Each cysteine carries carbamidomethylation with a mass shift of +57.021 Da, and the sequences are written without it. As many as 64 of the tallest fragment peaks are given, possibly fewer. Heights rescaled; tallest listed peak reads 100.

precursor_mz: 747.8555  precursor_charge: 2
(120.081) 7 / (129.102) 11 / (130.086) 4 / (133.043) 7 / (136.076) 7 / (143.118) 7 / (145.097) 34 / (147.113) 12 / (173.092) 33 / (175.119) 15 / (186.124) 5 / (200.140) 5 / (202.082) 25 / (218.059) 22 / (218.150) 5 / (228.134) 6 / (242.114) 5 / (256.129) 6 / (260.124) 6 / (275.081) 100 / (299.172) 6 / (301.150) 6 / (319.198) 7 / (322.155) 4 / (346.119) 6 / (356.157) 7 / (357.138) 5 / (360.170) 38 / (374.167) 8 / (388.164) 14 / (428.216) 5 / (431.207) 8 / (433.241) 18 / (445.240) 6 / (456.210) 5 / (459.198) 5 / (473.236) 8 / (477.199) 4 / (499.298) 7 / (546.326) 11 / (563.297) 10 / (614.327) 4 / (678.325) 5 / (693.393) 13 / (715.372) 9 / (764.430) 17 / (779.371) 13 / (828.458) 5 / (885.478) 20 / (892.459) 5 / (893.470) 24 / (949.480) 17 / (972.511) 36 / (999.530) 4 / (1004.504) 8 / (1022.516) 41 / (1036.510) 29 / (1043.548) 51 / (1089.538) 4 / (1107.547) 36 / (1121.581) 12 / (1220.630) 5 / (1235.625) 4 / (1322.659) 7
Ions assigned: 175.119 y(1)+ +R, 322.155 y(2)+ +M[+15.9949], 563.297 y(4)+ +QL, 678.325 y(5)+ +D, 779.371 y(6)+ +T, 892.459 y(7)+ +L, 949.480 y(8)+ +G, 1036.510 y(9)+ +S, 1107.547 y(10)+ +A, 1220.630 y(11)+ +I, 218.059 b(2)+ +CG, 275.081 b(3)+ +G, 388.164 b(4)+ +I, 459.198 b(5)+ +A, 499.298 y(4)-CH4SO+, 614.327 y(5)-CH4SO+, 715.372 y(6)-CH4SO+, 828.458 y(7)-CH4SO+, 885.478 y(8)-CH4SO+, 972.511 y(9)-CH4SO+, 1043.548 y(10)-CH4SO+, 1089.538 y(10)-H2O+, 133.043 a(1)+, 360.170 a(4)+, 431.207 a(5)+, 228.134 int(GGI), 299.172 int(GGIA)
Putative IDs:
  CGGIASGLTDQLM[+15.9949]R: 0.99
Modifications: oxidation on M13 | Molecular formula: C59H103N19O22S2 | Calculated monoisotopic mass: 1493.6966 Da | Backbone bonds with an ion: 11 of 13 | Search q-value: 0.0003 | Peptide ends: one end was not made by the enzyme | Residues whose order the peaks leave open: C1-G2, Q11-L12

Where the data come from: The sample is from Homo sapiens. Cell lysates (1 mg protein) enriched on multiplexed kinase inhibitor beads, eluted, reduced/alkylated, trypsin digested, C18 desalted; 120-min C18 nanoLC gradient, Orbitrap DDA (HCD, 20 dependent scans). Recorded for this sample: strain: MOLM-14; material: cells; genotype: NRAS G12C; extract: multiplexed kinase inhibitor bead enrichment. For digestion, trypsin was used. Spectra were recorded on Q Exactive HF using HCD fragmentation.